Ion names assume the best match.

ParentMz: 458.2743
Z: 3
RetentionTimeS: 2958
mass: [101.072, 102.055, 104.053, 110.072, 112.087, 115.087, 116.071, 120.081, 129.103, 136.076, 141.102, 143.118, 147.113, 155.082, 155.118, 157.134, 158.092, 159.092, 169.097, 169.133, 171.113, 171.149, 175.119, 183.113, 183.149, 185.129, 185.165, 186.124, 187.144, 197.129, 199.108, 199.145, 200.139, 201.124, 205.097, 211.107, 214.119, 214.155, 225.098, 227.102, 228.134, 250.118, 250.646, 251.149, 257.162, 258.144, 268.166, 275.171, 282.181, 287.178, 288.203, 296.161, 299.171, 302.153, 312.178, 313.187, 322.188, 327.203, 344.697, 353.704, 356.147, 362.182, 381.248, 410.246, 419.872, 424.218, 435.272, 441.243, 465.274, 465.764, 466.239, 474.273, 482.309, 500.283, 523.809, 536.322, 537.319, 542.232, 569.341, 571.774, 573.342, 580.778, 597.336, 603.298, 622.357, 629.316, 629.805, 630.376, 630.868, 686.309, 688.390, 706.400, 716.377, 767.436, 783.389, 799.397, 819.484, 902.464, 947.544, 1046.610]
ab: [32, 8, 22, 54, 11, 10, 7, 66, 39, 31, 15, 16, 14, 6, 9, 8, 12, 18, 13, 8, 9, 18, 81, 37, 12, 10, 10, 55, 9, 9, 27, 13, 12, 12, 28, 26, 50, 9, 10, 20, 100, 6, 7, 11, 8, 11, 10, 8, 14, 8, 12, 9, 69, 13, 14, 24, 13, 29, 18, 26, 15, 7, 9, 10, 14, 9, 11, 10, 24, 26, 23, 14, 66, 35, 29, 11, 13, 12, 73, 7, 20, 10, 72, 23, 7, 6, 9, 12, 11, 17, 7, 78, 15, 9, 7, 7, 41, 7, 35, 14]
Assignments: b2 at 228.134, y1 at 175.119, y6 at 706.400, y5 at 569.341, y4 at 482.309, immonium H at 110.072, y7 at 819.484, y8 at 947.544, immonium Q at 101.072, b3 at 327.203, y9²⁺ at 523.809, y6²⁺ at 353.704, b2-NH3 at 211.107, y8-NH3²⁺ at 465.764, internal NVV at 313.187, internal QIHS at 466.239, y10²⁺ at 573.342, y6-H2O²⁺ at 344.697, y9 at 1046.610, y8²⁺ at 474.273, a2 at 200.139, y2 at 288.203, y1-NH3 at 158.092, b5-H2O at 536.322, immonium R-NH3 at 112.087, y7²⁺ at 410.246, internal NVVQ at 441.243, y6-H2O at 688.390
Sequence: INVVQIHSPPLR - 99%
Molecular formula: C62H105N19O16
Calculated monoisotopic mass: 1371.7987 Da
Intensity explained: 43%
Bonds covered: 9 of 11
Source protein: Sigma-54 dependent DNA-binding reponse regulator CrdA (crdA, Q1D217)
Observed mass: 1371.801 Da

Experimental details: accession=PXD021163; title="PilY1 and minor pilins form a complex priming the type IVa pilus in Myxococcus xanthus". The specimen is from Myxococcus xanthus DK 1622. Sample conditions: strain: DK1622 derivative. Enzyme used for proteolysis: trypsin. MS/MS acquired on Q Exactive.